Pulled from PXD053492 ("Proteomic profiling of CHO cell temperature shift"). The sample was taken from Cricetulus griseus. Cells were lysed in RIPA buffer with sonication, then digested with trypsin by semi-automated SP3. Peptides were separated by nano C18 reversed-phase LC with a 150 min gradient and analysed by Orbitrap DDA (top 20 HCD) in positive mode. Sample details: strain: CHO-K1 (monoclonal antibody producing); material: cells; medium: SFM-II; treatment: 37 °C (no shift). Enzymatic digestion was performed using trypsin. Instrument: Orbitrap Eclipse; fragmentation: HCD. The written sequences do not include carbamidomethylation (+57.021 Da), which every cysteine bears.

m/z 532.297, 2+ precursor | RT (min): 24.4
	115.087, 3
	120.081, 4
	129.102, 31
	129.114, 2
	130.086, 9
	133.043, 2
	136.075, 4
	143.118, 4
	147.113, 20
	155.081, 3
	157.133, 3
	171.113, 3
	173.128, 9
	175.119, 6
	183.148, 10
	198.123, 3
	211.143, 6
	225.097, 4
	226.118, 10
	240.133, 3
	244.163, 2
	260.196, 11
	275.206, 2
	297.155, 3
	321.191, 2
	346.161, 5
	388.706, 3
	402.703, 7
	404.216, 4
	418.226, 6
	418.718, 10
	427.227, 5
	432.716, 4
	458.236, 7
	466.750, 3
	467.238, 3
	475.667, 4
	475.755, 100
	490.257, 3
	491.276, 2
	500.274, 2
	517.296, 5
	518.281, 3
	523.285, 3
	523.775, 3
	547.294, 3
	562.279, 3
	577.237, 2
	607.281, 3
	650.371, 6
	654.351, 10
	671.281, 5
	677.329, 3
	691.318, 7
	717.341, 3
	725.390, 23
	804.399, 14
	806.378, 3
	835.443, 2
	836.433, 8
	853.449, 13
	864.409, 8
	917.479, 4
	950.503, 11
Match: LPQAHQELK
Estimated probability: 0.99
PTMs: none; Molecular formula: C47H78N14O14; Intensity explained: 71%; Source protein: Structural maintenance of chromosomes protein (Smc4, A0A8C2MZE3); Location: 546-554; Residues whose order the peaks leave open: Q6-E7
Assignments: y_1-H2O 129.102, y_1-NH3 130.086, y_1 147.113, a_2 183.148, int. PQ-CO 198.123, b_2 211.143, int. PQ 226.118, y_2 260.196, int. PQA 297.155, b_3-H2O 321.191, b_7++ 402.703, y_7-H2O++ 418.226, y_7-NH3++ 418.718, y_7++ 427.227, y_8-H2O++ 466.750, y_8-NH3++ 467.238, y_8++ 475.755, y_4-NH3 500.274, y_4 517.296, b_5 547.294, y_5 654.351, int. PQAHQE 691.318, y_6 725.390, b_7 804.399, y_7-H2O 835.443, y_7 853.449, b_8 917.479, y_8 950.503